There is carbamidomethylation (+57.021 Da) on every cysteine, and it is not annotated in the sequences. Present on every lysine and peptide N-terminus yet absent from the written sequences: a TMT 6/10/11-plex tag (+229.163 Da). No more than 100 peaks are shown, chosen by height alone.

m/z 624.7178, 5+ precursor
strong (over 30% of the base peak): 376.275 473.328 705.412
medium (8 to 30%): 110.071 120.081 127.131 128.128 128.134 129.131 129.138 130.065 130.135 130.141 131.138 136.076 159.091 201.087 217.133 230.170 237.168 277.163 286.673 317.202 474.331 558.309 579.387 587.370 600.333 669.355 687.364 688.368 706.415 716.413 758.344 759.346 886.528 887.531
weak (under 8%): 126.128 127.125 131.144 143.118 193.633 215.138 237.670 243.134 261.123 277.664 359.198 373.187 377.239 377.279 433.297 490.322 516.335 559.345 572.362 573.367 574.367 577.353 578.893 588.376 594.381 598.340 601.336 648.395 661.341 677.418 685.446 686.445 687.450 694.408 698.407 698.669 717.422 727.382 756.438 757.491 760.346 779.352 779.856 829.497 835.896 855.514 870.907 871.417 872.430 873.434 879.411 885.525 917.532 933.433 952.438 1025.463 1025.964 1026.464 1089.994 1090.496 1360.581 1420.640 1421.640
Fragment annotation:
- y1, 376.275
- y2, 473.328
- y2²⁺, 237.168
- y3, 587.370
- y4, 716.413
- y5, 829.497
- b1, 317.202
- b3, 600.333
- b4, 687.364
- b6, 933.433
- b10, 1420.640
- b11²⁺, 779.352
- b12²⁺, 835.896
- b13²⁺, 879.411
- b15²⁺, 1025.463
- y4-H2O, 698.407
- b4-H2O, 669.355
- b14-NH3²⁺, 952.438
- internal EA, 201.087
- internal LE-CO, 215.138
- internal LE, 243.134
- imm H, 110.071
- imm Y, 136.076
- imm W, 159.091
- cleaved tag, 230.170
- reporter ion, 126.128
- reporter ion, 127.125
- reporter ion, 127.131
- reporter ion, 128.128
- reporter ion, 128.134
- reporter ion, 129.131
- reporter ion, 129.138
- reporter ion, 130.135
- reporter ion, 130.141
- reporter ion, 131.138
- reporter ion, 131.144
- y2²⁺ 13C, 237.670
- y1 13C, 377.279
- y2 13C, 474.331
- y3 13C, 588.376
- b3 13C, 601.336
- b4 13C, 688.368
- y4 13C, 717.422
- b11²⁺ 13C, 779.856
- b15²⁺ 13C, 1025.964
- b15²⁺ 13C2, 1026.464
- b10 13C, 1421.640
Candidates:
1. SPWSMDENLMHISYEAGILENPK - 99%
Calculated monoisotopic mass: 3118.5509 Da
Mass error: +0.5 ppm
Share of listed intensity explained: 57%
Residues the ladder does not order: P2-W3, M5-D6, E7-M10, Y14-E15, A16-I18
Probably co-isolated: ALSAIAELLTSEHER/3 at m/z 623.68, with b4 572.362, b5 685.446, y6 758.344, b7 885.525

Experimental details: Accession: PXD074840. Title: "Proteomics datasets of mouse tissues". Sample source (organism): Mus musculus. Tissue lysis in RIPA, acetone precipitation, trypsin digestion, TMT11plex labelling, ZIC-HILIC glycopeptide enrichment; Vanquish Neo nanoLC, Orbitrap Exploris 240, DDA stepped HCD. Experimental condition: strain: C57BL/6N; sex: male and female mixed in TMT set. The enzyme used for digestion was trypsin. Tandem mass spectra were obtained on Orbitrap Exploris 240 by means of HCD fragmentation.